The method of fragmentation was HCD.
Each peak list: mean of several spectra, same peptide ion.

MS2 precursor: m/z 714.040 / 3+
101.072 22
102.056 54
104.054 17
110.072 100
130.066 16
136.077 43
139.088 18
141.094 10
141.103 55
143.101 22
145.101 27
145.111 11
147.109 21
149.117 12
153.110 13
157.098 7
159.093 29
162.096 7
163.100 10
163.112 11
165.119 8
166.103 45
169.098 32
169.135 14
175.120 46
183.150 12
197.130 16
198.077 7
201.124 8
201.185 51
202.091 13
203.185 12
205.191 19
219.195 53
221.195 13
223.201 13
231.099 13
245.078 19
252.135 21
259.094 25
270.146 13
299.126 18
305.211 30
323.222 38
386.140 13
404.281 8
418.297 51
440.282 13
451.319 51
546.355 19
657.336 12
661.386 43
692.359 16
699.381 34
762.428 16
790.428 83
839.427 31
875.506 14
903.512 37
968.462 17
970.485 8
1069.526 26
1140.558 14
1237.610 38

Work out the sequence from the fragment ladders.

The precursor, m/z 714.040 with charge state 3+, has neutral mass 2139.098 Da.

y ions in order from the C-terminus, measured from water plus a proton (19.018):
y1 175.120: +156.102 = R
y? 692.359: +517.239 = residues left unassigned
y? 839.427: +147.068 = F
y? 968.462: +129.035 = E
y? 1069.526: +101.064 = T
y? 1140.558: +71.032 = A
y? 1237.610: +97.052 = P
Subtract the last y ion from the whole peptide (MH+): 902.50 = residues left unassigned

In the b series, reading runs from the N-terminus and begins at a proton (1.007):
b1 418.297: +417.290 = L/I with the terminal +304.21
b2 546.355: +128.058 = Q
b3 661.386: +115.031 = D
b4 790.428: +129.042 = E
b5 903.512: +113.084 = L/I

Together the steps give (+304.21)-LQDELPATEF<517.239>R, with each open stretch written as its mass. Mass does not tell L from I, so L stands for either.

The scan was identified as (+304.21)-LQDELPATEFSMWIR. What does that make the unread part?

517.239 Da is SMWI, whose residues add up to 517.236.
Its calculated mass is 2139.098 Da, and the precursor gives 2139.098.

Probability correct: 0.99
Peak annotations: [(101.072, "immonium Q"), (102.056, "immonium E"), (104.054, "immonium M"), (159.093, "immonium W"), (175.120, "y1"), (252.135, "internal-PAT-H2O"), (270.146, "internal-PAT"), (305.211, "whole tag"), (418.297, "b1"), (546.355, "b2"), (661.386, "b3"), (692.359, "y5"), (762.428, "a4"), (790.428, "b4"), (839.427, "y6"), (875.506, "a5"), (903.512, "b5"), (968.462, "y7"), (1069.526, "y8"), (1140.558, "y9"), (1237.610, "y10")]